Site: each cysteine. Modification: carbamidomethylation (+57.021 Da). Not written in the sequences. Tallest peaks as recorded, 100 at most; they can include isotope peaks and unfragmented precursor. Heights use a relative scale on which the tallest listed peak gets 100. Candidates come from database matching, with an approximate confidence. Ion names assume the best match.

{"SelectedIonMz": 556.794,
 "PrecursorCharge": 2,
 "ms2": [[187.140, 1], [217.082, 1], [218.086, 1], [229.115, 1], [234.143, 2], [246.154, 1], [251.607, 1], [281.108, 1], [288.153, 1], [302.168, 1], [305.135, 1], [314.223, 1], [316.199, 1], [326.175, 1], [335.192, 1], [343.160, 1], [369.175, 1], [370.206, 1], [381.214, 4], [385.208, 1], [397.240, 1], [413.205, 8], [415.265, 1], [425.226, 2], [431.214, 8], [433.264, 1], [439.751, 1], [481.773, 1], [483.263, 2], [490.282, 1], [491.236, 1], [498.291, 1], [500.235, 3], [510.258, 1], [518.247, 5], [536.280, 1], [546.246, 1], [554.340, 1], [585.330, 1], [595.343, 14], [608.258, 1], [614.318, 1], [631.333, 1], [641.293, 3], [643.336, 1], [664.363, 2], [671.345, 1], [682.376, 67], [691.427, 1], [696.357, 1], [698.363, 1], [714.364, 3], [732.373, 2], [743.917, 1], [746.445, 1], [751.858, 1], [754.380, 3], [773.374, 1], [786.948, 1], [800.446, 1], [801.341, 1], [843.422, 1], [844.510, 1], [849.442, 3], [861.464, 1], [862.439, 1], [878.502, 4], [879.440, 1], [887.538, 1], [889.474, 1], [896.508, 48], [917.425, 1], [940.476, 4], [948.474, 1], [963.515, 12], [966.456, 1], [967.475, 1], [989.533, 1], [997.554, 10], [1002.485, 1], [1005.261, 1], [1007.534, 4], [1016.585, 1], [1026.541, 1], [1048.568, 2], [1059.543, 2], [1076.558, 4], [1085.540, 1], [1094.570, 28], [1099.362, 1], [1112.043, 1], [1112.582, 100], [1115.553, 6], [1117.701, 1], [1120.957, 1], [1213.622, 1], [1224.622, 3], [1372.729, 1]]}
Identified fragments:
| m/z | ion |
|---|---|
| 234.143 | y2 |
| 381.214 | y3 |
| 595.343 | y5 |
| 682.376 | y6 |
| 896.508 | y7 |
| 997.554 | y8 |
| 217.082 | b2 |
| 431.214 | b3 |
| 518.247 | b4 |
| 631.333 | b5 |
| 732.373 | b6 |
| 879.440 | b7 |
| 664.363 | y6-H2O |
| 878.502 | y7-H2O |
| 439.751 | y7-H2O++ |
| 490.282 | y8-H2O++ |
| 413.205 | b3-H2O |
| 500.235 | b4-H2O |
| 714.364 | b6-H2O |
| 948.474 | b8-H2O |
| 1112.582 | precursor |
| 302.168 | int(K(+86.04)S) |
Proposed sequence: DTK(+86.04)SITFSK
Est. probability: 90%
Elemental formula: C49H81N11O18
Calculated monoisotopic mass: 1111.5761 Da
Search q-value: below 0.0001
Source protein: Delta(3,5)-Delta(2,4)-dienoyl-CoA isomerase, mitochondrial (Ech1, O35459)
Taxon: Mus musculus
Precursor neutral mass: 1111.573 Da

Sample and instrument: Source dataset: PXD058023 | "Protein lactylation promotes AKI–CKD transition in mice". Source species: Mus musculus. Conditions of this sample: material: kidney. Protein cleavage by trypsin. The instrument in this experiment was timsTOF Pro. Processing: isotope clusters collapsed and converted to charge 1; other peaks left as measured.